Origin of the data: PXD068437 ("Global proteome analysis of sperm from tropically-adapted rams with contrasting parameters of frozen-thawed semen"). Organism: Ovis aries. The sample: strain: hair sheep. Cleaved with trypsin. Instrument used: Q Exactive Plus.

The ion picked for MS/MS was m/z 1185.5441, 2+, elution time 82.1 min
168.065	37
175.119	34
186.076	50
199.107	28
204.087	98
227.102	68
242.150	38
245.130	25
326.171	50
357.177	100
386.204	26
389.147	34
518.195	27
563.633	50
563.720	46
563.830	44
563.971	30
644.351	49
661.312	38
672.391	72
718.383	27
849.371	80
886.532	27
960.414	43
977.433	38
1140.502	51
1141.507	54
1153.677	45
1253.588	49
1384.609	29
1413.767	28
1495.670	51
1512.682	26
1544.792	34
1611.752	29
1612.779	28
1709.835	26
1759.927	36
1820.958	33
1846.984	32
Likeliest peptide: LQDLC(cam)EVQMLYQGMQEEQK (prob. 99%)
Modifications: carbamidomethylation on C5 | Molecular formula: C99H160N26O35S3 | Calculated monoisotopic mass: 2369.0702 Da | Error: +1.5 ppm | Cleavages seen: 10 of 18 | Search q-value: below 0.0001 | Taxon: Ovis aries
Assigned peaks:
  357.177 b3
  849.371 y7
  1141.507 y9 iso1
  1140.502 y9
  1495.670 y12-NH3
  1253.588 y10
  960.414 y8-NH3
  977.433 y8
  242.150 b2
  661.312 y5
  389.147 internal DLC(cam)
  1611.752 y13
  1384.609 y11
  518.195 internal DLC(cam)E
  386.204 y3-H2O
  1512.682 y12